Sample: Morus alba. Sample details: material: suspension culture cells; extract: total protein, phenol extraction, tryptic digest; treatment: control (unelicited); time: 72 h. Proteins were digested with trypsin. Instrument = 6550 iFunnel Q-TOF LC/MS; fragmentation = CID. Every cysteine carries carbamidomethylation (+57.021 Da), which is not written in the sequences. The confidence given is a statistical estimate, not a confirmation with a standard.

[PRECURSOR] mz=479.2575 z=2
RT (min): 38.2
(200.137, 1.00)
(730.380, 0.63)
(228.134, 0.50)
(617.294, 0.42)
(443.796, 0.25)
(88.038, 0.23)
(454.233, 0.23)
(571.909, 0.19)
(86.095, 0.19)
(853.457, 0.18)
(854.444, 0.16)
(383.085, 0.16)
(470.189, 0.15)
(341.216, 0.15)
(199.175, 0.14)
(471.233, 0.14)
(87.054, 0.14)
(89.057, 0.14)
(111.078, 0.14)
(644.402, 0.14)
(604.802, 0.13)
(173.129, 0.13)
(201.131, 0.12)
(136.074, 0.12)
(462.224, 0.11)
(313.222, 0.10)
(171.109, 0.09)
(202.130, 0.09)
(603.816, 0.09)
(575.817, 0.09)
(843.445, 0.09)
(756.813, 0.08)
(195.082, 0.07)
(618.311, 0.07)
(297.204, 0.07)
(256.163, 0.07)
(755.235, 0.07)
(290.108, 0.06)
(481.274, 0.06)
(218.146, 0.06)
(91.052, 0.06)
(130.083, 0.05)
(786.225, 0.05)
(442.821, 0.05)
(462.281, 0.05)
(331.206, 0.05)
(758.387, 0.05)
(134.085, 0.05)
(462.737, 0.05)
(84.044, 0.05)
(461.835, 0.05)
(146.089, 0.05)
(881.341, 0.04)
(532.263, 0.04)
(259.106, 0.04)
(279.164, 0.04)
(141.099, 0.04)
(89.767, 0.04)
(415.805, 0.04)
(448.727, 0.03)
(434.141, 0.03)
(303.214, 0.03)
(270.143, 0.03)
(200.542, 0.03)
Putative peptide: NLLYSGYK
Posterior probability: 95%
Intensity explained: 44% | Bond coverage: 4 of 7 | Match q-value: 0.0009 | Source protein: Acid phosphatase 1 (L484_006982, W9S6E0) | Protein positions: 186-193 | Measured neutral mass: 956.500 Da | Residues the ladder does not order: S5-K8
Labelled peaks: 200.137 a2; 730.380 y6; 228.134 b2; 617.294 y5; 454.233 y4; 86.095 L/I immonium; 341.216 b3; 87.054 a1; 136.074 Y immonium; 313.222 a3; 843.445 y7